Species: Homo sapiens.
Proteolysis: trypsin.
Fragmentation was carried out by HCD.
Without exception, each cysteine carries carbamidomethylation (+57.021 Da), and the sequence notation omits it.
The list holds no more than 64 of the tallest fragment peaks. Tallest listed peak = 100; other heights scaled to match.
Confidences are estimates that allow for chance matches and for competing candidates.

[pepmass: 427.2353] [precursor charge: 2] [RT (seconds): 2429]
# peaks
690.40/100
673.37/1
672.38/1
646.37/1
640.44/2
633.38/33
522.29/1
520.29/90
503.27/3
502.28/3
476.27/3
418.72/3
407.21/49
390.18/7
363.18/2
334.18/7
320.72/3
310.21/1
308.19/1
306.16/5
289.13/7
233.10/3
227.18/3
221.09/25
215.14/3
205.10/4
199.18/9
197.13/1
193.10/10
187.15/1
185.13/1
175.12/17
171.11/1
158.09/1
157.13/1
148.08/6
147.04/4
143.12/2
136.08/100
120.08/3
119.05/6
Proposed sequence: YGIITMR
Match confidence: 0.99
Calculated monoisotopic mass: 852.4528 Da
Mass error: +3.8 ppm
Bond coverage: 6 of 6
Precursor neutral mass: 852.456 Da
Residues the ladder does not order: none
Annotation:
136.08 → imm. Y
143.12 → internal GI-CO
158.09 → y1-NH3
171.11 → internal GI
175.12 → y1
187.15 → internal IT-CO
193.10 → a2
197.13 → internal IT-H2O
199.18 → internal II-CO
205.10 → internal TM-CO
215.14 → internal IT
221.09 → b2
227.18 → internal II
233.10 → internal TM
289.13 → y2-NH3
306.16 → y2
308.19 → y5-H2O++
334.18 → b3
390.18 → y3-NH3
407.21 → y3
418.72 → p-NH3++
502.28 → y4-H2O
503.27 → y4-NH3
520.29 → y4
633.38 → y5
673.37 → y6-NH3
690.40 → y6